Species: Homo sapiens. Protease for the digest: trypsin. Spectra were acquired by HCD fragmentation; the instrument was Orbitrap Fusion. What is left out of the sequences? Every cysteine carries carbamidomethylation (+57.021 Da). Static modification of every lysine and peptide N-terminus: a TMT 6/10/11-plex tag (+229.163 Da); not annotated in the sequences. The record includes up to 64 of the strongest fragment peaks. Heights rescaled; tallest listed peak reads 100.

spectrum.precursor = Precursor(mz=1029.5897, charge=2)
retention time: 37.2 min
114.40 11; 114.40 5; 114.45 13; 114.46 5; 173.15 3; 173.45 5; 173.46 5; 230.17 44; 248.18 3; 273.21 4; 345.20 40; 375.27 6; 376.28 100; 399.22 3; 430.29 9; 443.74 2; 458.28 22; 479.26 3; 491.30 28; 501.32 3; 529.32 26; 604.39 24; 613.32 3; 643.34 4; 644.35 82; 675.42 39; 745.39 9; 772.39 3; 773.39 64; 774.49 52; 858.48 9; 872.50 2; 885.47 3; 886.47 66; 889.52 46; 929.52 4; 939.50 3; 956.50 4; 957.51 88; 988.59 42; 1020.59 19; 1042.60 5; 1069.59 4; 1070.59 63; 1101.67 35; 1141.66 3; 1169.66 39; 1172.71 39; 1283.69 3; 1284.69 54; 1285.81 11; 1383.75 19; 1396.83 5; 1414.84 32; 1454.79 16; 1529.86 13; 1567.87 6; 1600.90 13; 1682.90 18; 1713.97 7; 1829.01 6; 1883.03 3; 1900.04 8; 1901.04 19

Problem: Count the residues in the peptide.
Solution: It contains 15 residues.

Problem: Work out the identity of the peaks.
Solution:
| m/z | ion |
|---|---|
| 376.28 | y1 +K |
| 491.30 | y2 +D |
| 604.39 | y3 +L |
| 675.42 | y4 +A |
| 774.49 | y5 +V |
| 889.52 | y6 +D |
| 988.59 | y7 +V |
| 1101.67 | y8 +L |
| 1172.71 | y9 +A |
| 1414.84 | y11 +EL |
| 1529.86 | y12 +D |
| 1600.90 | y13 +A |
| 1713.97 | y14 +L |
| 345.20 | b1 +D |
| 458.28 | b2 +L |
| 529.32 | b3 +A |
| 644.35 | b4 +D |
| 773.39 | b5 +E |
| 886.47 | b6 +L |
| 957.51 | b7 +A |
| 1070.59 | b8 +L |
| 1169.66 | b9 +V |
| 1284.69 | b10 +D |
| 1383.75 | b11 +V |
| 1454.79 | b12 +A |
| 1567.87 | b13 +L |
| 1682.90 | b14 +D |
| 872.50 | y6-17 |
| 1396.83 | y11-18 |
| 939.50 | b7-18 |
| 430.29 | a2 |
| 501.32 | a3 |
| 745.39 | a5 |
| 858.48 | a6 |
| 929.52 | a7 |
| 1042.60 | a8 |
| 1141.66 | a9 |
| 1020.59 | precursor-18(2+) |
| 399.22 | internal-ALVD |
| 230.17 | cleaved tag |

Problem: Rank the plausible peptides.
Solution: DLADELALVDVALDK
Estimated confidence: 0.99
Could also be: none

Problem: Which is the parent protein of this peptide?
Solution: L-lactate dehydrogenase C chain (LDHC, P07864), residues 43 to 57.

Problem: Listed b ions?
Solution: b1, b2, b3, b4, b5, b6, b7, b8, b9, b10, b11, b12, b13 and b14.

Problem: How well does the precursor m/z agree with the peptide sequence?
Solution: With a calculated m/z of 1029.5904, the error comes to -0.6 ppm.

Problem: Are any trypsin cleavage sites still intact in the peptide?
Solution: It has none.